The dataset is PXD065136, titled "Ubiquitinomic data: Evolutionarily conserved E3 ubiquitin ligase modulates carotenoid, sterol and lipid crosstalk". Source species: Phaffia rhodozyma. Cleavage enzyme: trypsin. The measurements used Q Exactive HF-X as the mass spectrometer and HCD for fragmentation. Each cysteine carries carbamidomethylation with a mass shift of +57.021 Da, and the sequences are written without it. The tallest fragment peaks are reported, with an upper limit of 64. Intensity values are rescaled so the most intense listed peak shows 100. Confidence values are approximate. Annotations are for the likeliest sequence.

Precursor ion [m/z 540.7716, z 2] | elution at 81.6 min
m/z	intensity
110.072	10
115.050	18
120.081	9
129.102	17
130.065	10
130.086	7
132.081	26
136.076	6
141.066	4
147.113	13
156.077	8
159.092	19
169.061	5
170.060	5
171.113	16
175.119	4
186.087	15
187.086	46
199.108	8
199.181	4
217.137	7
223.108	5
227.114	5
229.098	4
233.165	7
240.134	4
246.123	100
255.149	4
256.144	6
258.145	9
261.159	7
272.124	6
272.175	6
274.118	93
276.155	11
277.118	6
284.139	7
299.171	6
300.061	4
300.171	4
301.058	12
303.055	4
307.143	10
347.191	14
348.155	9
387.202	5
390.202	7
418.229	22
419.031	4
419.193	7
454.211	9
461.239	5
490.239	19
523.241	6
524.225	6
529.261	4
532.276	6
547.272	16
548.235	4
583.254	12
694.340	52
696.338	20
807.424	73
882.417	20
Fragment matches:
* 246.123 = a2
* 274.118 = b2
* 807.424 = y7
* 694.340 = y6
* 418.229 = y4
* 159.092 = immonium W
* 129.102 = y1-18
* 547.272 = y5
* 347.191 = y3
* 147.113 = y1
* 276.155 = y2
* 120.081 = immonium F
* 258.145 = y2-18
* 348.155 = int FEA
* 261.159 = int LF
* 419.193 = int FEAA
* 130.086 = y1-17
* 233.165 = int LF-28
* 390.202 = int LFE
* 272.175 = int WL-28
* 277.118 = int FE
* 272.124 = int EAA
* 387.202 = b3
* 461.239 = int LFEA
* 529.261 = y5-18
* 300.171 = int WL
Potential peptides:
- SWLFEAAEK (99%)
Modifications: none | Molecular formula: C51H73N11O15 | Theoretical neutral mass: 1079.5288 Da | Bond coverage: 7 of 8 | Species: Phaffia rhodozyma